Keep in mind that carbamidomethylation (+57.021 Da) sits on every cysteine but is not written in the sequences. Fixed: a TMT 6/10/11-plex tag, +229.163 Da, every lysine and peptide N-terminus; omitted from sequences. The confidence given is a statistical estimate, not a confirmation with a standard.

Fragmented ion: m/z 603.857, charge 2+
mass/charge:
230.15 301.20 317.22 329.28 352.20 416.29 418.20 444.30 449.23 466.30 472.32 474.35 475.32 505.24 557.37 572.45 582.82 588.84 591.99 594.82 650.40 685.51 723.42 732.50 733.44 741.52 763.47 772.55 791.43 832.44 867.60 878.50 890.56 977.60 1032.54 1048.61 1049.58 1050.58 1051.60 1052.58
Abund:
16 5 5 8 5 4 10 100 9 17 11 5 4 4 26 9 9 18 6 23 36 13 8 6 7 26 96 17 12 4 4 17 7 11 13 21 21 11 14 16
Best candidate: VDIPSPPPR
Reliability: 0.99
PTMs: only the fixed ones
Theoretical neutral mass: 1205.6971 Da
Cleavages seen: 5 of 8
Taxon: Homo sapiens
Measured neutral mass: 1205.699 Da
Order not shown by the fragments: P4-S5
Peak labels: 301.20 a1+, 329.28 b1+, 352.20 y3-NH3+, 416.29 a2+, 444.30 b2+, 449.23 y4-NH3+, 466.30 y4+, 557.37 b3+, 594.82 p-H2O++, 650.40 y6+, 723.42 b5-H2O+, 741.52 b5+, 763.47 y7+, 878.50 y8+, 1032.54 b8+

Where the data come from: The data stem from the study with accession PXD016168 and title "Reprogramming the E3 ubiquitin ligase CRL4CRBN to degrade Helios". Sample origin: Homo sapiens. Sample details: run type: fraction series; strain: Jurkat; material: cells; health: T-cell acute lymphoblastic leukemia cell line; time: 4 hours; tmt channels: vehicle (DMSO) x3, ALV1 1 µM, ALV2 1 µM; fraction: 8. Digest: trypsin. Instrument: Orbitrap Fusion Lumos; fragmentation: CID. Expect fragment mass errors of up to 0.5 m/z.